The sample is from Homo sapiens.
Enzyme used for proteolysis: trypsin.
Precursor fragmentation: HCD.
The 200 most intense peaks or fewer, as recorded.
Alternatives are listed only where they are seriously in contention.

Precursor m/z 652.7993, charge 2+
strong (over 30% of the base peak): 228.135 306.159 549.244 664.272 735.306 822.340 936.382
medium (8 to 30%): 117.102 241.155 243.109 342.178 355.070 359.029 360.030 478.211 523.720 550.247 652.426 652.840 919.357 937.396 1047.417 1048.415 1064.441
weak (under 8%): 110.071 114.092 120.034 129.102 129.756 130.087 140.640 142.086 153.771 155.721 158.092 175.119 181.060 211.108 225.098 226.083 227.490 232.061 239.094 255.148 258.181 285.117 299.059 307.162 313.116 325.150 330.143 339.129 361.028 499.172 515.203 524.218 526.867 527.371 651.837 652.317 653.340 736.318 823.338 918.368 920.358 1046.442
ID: (ac)-VVQNSADAGDMR
P(correct): 99%
PTMs: acetylation on the N-terminus
Elemental formula: C51H85N17O21S
Error: +1.1 ppm
Intensity explained: 76%
Protein: Inositol hexakisphosphate kinase 3 (IP6K3, Q96PC2)
Organism: Homo sapiens
Precursor neutral mass: 1303.584 Da
Fragment assignments:
a1 114.092
b1 142.086
y1-NH3 158.092
y1 175.119
internal-VQ 228.135
b2 241.155
internal-QN 243.109
y2 306.159
y2 iso1 307.162
internal-QNS 330.143
internal-VQN 342.178
y4 478.211
y10-H2O²⁺ 523.720
y10-H2O²⁺ iso1 524.218
y5 549.244
y5 iso1 550.247
y6 664.272
y7 735.306
y8 822.340
y8 iso1 823.338
y9-H2O 918.368
y9-NH3 919.357
y9-NH3 iso1 920.358
y9 936.382
y10-NH3 1047.417
y10-NH3 iso1 1048.415
y10 1064.441